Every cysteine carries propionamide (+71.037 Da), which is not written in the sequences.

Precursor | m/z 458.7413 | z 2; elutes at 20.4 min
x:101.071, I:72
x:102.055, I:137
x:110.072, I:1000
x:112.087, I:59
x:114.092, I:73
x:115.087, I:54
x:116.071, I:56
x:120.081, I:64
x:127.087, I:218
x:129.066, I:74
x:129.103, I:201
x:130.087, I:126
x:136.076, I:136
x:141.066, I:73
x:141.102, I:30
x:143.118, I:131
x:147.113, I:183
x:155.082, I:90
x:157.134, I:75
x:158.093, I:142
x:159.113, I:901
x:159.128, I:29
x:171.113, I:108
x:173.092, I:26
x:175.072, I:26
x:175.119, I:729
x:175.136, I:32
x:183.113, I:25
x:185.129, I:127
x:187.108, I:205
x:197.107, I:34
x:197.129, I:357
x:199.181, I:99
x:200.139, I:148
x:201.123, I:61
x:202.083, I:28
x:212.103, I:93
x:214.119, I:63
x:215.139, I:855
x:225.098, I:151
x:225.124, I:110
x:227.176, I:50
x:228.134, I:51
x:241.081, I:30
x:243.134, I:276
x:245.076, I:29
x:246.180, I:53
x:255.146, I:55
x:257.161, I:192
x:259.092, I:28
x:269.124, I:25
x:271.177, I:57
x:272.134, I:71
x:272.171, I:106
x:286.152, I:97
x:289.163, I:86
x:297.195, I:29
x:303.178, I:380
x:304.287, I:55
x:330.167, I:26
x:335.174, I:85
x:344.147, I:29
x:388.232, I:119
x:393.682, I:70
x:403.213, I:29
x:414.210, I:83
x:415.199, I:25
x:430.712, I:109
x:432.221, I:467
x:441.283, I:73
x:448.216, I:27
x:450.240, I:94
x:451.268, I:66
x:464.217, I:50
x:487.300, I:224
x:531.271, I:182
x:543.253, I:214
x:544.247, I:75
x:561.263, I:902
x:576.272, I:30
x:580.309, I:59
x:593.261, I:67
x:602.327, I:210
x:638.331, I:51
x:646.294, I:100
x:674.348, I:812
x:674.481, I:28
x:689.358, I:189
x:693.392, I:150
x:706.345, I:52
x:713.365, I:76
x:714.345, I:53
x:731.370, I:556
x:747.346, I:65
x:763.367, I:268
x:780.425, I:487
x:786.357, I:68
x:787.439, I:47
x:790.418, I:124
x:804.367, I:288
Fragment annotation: 101.071 Imm-Q, 102.055 a1, 112.087 Imm-R-NH3, 158.093 y1-NH3, 175.119 y1, 215.139 a2, 225.124 b2-H2O, 243.134 b2, 286.152 y2-NH3, 303.178 y2, 414.210 y3-H2O, 415.199 y3-NH3, 432.221 y3, 543.253 y4-H2O, 561.263 y4, 674.348 y5, 787.439 y6
Suggested sequence: ELLEEQR (very high)
Formula: C38H65N11O15 | Mass error: +2.1 ppm | Intensity explained: 35% | Backbone bonds with an ion: 6 of 6 | Observed mass: 915.468 Da | Residues whose order the peaks leave open: none
Another precursor seems to contribute: GPGLEEGMK [z=2] - 147.113 y1, 155.082 b2, 212.103 b3, 335.174 y3, 464.217 y4, 593.261 y5, 706.345 y6, 763.367 y7

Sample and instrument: Peptides were generated by digestion with trypsin. Recorded on Q Exactive.